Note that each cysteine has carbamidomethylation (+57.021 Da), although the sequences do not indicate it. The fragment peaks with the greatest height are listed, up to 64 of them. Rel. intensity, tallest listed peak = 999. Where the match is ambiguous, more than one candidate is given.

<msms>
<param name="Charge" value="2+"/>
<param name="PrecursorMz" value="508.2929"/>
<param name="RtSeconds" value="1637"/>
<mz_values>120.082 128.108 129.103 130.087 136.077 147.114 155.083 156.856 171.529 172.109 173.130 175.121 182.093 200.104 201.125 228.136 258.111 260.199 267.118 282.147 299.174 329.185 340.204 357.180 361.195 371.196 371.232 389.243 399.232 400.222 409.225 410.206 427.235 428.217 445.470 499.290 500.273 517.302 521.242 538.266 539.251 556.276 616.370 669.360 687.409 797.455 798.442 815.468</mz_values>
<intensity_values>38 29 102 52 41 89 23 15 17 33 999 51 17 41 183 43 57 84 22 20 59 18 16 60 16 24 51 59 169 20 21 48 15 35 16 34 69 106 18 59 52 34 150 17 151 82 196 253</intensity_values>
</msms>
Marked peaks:
| m/z | ion |
|---|---|
| 173.130 | a2 |
| 815.468 | y7 |
| 798.442 | y7-NH3 |
| 201.125 | b2 |
| 399.232 | y7-H2O++ |
| 687.409 | y6 |
| 616.370 | y5 |
| 517.302 | y4 |
| 129.103 | y1-H2O |
| 147.114 | y1 |
| 260.199 | y2 |
| 797.455 | y7-H2O |
| 500.273 | y4-NH3 |
| 357.180 | internal-VQE |
| 299.174 | internal-VQA |
| 389.243 | y3 |
| 258.111 | internal-QE |
| 130.087 | y1-NH3 |
| 371.232 | y3-H2O |
| 228.136 | internal-VQ |
| 200.104 | internal-QA |
| 428.217 | internal-AVQE |
| 499.290 | b5 |
| 172.109 | internal-QA-CO |
| 371.196 | internal-QEL |
| 400.222 | b4 |
| 329.185 | b3 |
| 427.235 | internal-QAVQ |
Ranked matches:
1) TVQAVQELK (0.99)
Modified residues: none
Elemental formula: C44H78N12O15
Calculated mass: 1014.5710 Da
Backbone bonds with an ion: 7 of 8
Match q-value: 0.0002
From protein: Protein purity of essence (LOC113494523, A0A7E5VK81)
Position in protein: 3625-3633
Taxon: Trichoplusia ni
Order taken from the database: T1-V2

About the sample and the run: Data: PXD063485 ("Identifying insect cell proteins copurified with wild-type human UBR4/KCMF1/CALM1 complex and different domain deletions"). The sample was taken from Trichoplusia ni. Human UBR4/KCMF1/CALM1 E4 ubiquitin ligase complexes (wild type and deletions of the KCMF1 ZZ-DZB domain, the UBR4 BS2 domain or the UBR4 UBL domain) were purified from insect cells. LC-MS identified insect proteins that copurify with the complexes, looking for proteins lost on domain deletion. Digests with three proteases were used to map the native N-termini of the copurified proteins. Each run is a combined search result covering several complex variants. The sample: strain: High Five cells; material: purified recombinant human UBR4/KCMF1/CALM1 complex with copurified insect proteins; extract: HisTrap affinity and size-exclusion purification. Cleaved with trypsin. How were the spectra acquired? On Orbitrap Exploris 480, using HCD.